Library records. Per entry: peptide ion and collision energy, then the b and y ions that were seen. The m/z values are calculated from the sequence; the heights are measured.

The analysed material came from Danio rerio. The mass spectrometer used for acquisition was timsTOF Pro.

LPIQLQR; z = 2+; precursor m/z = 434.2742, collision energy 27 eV
657.404 100.0 (y5)
754.457 97.9 (y6)
544.320 88.3 (y4)
211.144 53.2 (b2)
303.178 39.4 (y2)
324.228 30.9 (b3)
416.262 24.5 (y3)

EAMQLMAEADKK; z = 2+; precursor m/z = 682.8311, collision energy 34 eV
661.352 100.0 (y6)
905.476 73.0 (y8)
792.392 68.6 (y7)
275.208 54.5 (y2)
590.314 36.5 (y5)
460.186 28.7 (b4)
461.272 28.7 (y4)
201.087 26.4 (b2)
704.311 25.9 (b6)
390.235 25.3 (y3)
332.127 24.7 (b3)
573.270 19.1 (b5)
1164.575 12.9 (y10)
1033.535 10.7 (y9)
775.348 10.1 (b7)
1090.454 6.2 (b10)

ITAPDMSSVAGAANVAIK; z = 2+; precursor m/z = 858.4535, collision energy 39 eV
814.478 100.0 (y9)
743.441 72.9 (y8)
1000.579 32.1 (y11)
1087.611 31.7 (y12)
615.382 28.3 (y6)
913.547 27.0 (y10)
331.234 21.7 (y3)
686.420 21.2 (y7)
902.429 17.0 (b9)
629.296 15.6 (b6)
430.302 15.2 (y4)
544.345 13.9 (y5)
973.466 10.6 (b10)
1333.678 10.3 (y14)
716.328 10.0 (b7)
260.197 8.4 (y2)
498.256 7.7 (b5)
1218.651 7.6 (y13)
215.139 6.8 (b2)
383.229 6.8 (b4)
803.360 6.2 (b8)
1101.525 6.1 (b12)
1030.487 5.3 (b11)
286.176 4.5 (b3)
1501.768 4.3 (y16)
1385.673 2.5 (b15)
1430.731 2.5 (y15)
1172.562 1.6 (b13)
1286.604 1.2 (b14)

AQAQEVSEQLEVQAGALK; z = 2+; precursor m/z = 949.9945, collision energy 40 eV
686.420 100.0 (y7)
627.310 85.1 (b6)
399.199 78.7 (b4)
388.255 64.9 (y4)
714.342 61.7 (b7)
260.197 60.6 (y2)
200.103 56.4 (b2)
587.351 56.4 (y6)
815.462 53.2 (y8)
928.546 52.1 (y9)
1084.527 51.1 (b10)
1371.748 43.6 (y13)
528.241 38.3 (b5)
1056.605 37.2 (y10)
459.293 35.1 (y5)
1272.679 34.0 (y12)
331.234 28.7 (y3)
271.140 26.6 (b3)
843.384 21.3 (b8)
971.443 21.3 (b9)
1185.647 21.3 (y11)
1312.638 11.7 (b12)

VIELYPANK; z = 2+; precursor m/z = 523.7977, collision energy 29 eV
429.246 100.0 (y4)
592.309 34.1 (y5)
834.436 17.5 (y7)
261.156 13.4 (y2)
705.393 13.2 (y6)
342.202 8.6 (b3)
455.286 7.2 (b4)
947.520 7.2 (y8)
213.160 5.2 (b2)
332.193 3.6 (y3)
715.403 3.0 (b6)

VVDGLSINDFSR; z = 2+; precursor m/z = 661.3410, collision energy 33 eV
371.193 100.0 (b4)
638.289 78.0 (y5)
838.405 70.0 (y7)
409.219 63.0 (y3)
751.373 51.0 (y6)
1008.511 50.0 (y9)
524.246 48.0 (y4)
484.277 46.0 (b5)
314.171 33.0 (b3)
951.489 29.0 (y8)
913.463 27.0 (b9)
1123.538 24.0 (y10)
571.309 23.0 (b6)
1222.606 10.0 (y11)
262.151 9.0 (y2)

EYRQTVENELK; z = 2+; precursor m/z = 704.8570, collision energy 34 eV
449.214 100.0 (b3)
260.197 69.3 (y2)
577.273 64.0 (b4)
1020.474 60.5 (b8)
389.239 48.2 (y3)
1262.601 43.8 (b10)
678.321 35.1 (b5)
1149.517 32.4 (b9)
906.432 29.0 (b7)
503.282 26.3 (y4)
777.389 17.5 (b6)
632.325 16.7 (y5)
832.441 11.4 (y7)
731.393 10.5 (y6)

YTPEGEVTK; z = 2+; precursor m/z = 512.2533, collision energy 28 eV
759.388 100.0 (y7)
533.293 37.3 (y5)
662.336 37.3 (y6)
248.160 10.8 (y2)
347.229 8.4 (y3)
476.271 7.1 (y4)
860.436 7.1 (y8)
265.118 6.5 (b2)

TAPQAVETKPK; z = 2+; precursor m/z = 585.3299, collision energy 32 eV
772.456 100.0 (y7)
244.166 74.4 (y2)
900.515 72.0 (y8)
473.308 70.8 (y4)
602.351 70.8 (y5)
398.203 54.9 (b4)
469.241 35.4 (b5)
697.352 24.4 (b7)
701.419 14.6 (y6)
997.568 14.6 (y9)

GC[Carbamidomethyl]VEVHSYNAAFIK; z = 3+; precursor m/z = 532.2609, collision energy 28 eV
689.362 100.0 (y12++)
639.828 44.2 (y11++)
407.265 43.5 (y3)
826.446 42.7 (y7)
260.197 41.3 (y2)
478.302 39.1 (y4)
549.340 34.8 (y5)
913.478 34.1 (y8)
575.306 31.9 (y10++)
525.772 28.3 (y9++)
769.330 23.9 (b7)
545.239 21.0 (b5)
559.240 21.0 (b10++)
663.382 15.9 (y6)
932.393 13.0 (b8)
682.298 8.0 (b6)
1050.537 6.5 (y9)

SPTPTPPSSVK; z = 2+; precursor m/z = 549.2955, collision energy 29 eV
614.351 100.0 (y6)
812.451 25.1 (y8)
517.298 23.8 (y5)
913.499 18.9 (y9)
286.140 15.3 (b3)
484.240 14.7 (b5)
333.213 14.3 (y3)
383.193 10.4 (b4)
420.245 10.1 (y4)
1010.552 8.8 (y10)
715.398 8.5 (y7)
678.346 6.8 (b7)
852.410 6.2 (b9)
581.293 2.9 (b6)

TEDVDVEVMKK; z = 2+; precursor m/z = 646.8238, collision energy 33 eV
346.124 100.0 (b3)
634.359 29.4 (y5)
275.208 24.1 (y2)
733.428 21.6 (y6)
848.455 21.4 (y7)
406.248 20.5 (y3)
231.098 16.8 (b2)
1062.550 13.8 (y9)
659.288 12.0 (b6)
560.220 11.0 (b5)
1146.535 10.6 (b10)
887.399 9.0 (b8)
505.317 8.5 (y4)
445.193 7.8 (b4)
947.523 5.5 (y8)
1191.593 4.6 (y10)
788.331 4.4 (b7)

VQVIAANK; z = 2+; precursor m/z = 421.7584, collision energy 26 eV
403.230 100.0 (y4)
516.314 60.7 (y5)
332.193 50.4 (y3)
615.382 50.4 (y6)
327.203 24.6 (b3)
228.134 19.5 (b2)
743.441 17.4 (y7)
261.156 16.3 (y2)
696.404 7.0 (b7)
440.287 3.8 (b4)
582.361 3.8 (b6)
511.324 2.5 (b5)

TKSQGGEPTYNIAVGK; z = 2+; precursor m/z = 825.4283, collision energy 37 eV
688.326 100.0 (b7)
374.240 82.8 (y4)
303.203 80.7 (y3)
317.182 78.5 (b3)
559.283 74.2 (b6)
1091.573 74.2 (y10)
601.367 66.7 (y6)
962.531 63.4 (y9)
1347.654 58.1 (b13)
865.478 50.5 (y8)
445.241 39.8 (b4)
1163.533 35.5 (b11)
204.134 32.3 (y2)
487.324 28.0 (y5)
886.427 28.0 (b9)
1446.722 28.0 (b14)
502.262 26.9 (b5)
1049.490 23.7 (b10)
1276.617 21.5 (b12)
764.430 20.4 (y7)
1205.616 20.4 (y12)
1420.707 9.7 (y14)